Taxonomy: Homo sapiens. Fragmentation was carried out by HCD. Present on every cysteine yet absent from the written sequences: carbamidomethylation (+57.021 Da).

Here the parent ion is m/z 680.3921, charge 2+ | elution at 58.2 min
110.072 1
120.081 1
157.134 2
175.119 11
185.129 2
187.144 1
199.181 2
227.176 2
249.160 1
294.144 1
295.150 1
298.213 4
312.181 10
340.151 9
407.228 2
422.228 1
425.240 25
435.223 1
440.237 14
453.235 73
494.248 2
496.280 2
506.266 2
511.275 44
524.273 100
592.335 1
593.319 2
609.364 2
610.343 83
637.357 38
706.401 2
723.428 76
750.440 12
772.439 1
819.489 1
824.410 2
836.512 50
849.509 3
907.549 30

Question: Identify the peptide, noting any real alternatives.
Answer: (-17.03)-QDLLALIVAQHR
Match confidence: 99%

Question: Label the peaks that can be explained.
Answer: {"110.072": "H immonium", "157.134": "LA-CO internal", "175.119": "y1", "185.129": "LA internal", "199.181": "LL-CO internal", "227.176": "LL internal", "295.150": "y2-NH3", "298.213": "LLA internal", "312.181": "y2", "340.151": "b3", "422.228": "y3-H2O", "425.240": "a4", "435.223": "b4-H2O", "440.237": "y3", "453.235": "b4", "494.248": "y4-NH3", "496.280": "a5", "506.266": "b5-H2O", "511.275": "y4", "524.273": "b5", "593.319": "y5-NH3", "609.364": "a6", "610.343": "y5", "637.357": "b6", "706.401": "y6-NH3", "723.428": "y6", "750.440": "b7", "819.489": "y7-NH3", "836.512": "y7", "849.509": "b8", "907.549": "y8"}

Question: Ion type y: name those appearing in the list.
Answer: y1, y2, y3, y4, y5, y6, y7 and y8.

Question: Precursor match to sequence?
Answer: Calculated m/z: 680.3908; error: +1.9 ppm.